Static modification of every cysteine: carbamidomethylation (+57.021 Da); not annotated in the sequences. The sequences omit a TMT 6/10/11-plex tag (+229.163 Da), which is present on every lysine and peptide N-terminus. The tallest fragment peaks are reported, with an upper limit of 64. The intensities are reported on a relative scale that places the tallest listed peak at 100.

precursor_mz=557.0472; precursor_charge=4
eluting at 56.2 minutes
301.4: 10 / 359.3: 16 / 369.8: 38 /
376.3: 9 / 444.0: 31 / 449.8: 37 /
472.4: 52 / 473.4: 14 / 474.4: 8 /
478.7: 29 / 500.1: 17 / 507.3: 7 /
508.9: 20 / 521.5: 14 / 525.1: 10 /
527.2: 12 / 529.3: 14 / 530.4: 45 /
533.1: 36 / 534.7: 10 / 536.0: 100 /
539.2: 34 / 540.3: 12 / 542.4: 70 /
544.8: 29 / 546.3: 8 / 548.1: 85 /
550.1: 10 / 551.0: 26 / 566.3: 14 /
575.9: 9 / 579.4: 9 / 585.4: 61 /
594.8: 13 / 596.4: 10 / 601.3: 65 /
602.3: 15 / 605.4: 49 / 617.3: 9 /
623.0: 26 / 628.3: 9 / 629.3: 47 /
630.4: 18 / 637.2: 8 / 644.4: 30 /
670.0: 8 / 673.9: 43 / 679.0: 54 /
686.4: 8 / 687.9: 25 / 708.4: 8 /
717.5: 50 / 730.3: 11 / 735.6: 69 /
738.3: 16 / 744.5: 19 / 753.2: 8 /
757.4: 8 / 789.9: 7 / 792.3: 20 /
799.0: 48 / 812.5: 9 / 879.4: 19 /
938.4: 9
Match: NWVYSHDGVSLHELLAR (confident, 99%)
Elemental formula: C98[13C]4H154N27[15N]O28
Precursor mass error: +0.2 ppm
Matched intensity: 62%
Source protein: Frataxin, mitochondrial (Fxn, O35943)
Residues: 169-185
Precursor neutral mass: 2224.160 Da
Peaks accounted for: y5++ = 301.4; y3 = 359.3; y6++ = 369.8; y12+++ = 449.8; y4 = 472.4; y4 isotope = 473.4; b6++ = 508.9; b2 = 530.4; y14+++ = 533.1; b12+++ = 542.4; y10++ = 548.1; b7++ or y15+++ = 566.3; b13+++ = 585.4; b8++ = 594.8; y5 = 601.3; y5 isotope = 602.3; y11++ = 605.4; y16+++ = 628.3; b3 = 629.3; b3 isotope = 630.4; b9++ = 644.4; y12++ = 673.9; b10++ = 687.9; y13-H2O++ = 708.4; y13++ = 717.5; y6 = 738.3; b11++ = 744.5; y14-H2O++ = 789.9; b4 = 792.3; y14++ = 799.0; b5 = 879.4; y8 = 938.4

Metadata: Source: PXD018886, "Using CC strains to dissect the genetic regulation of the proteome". The biological source of the sample is Mus musculus. Sample conditions: material: liver; strain: Collaborative Cross inbred strains (mixed); mixed: 10 Collaborative Cross mice of both sexes plus pooled reference channel. The protease here was trypsin. Which instrument and fragmentation? Orbitrap Fusion Lumos and CID. Low-resolution MS/MS; allow 0.5 m/z on fragment masses.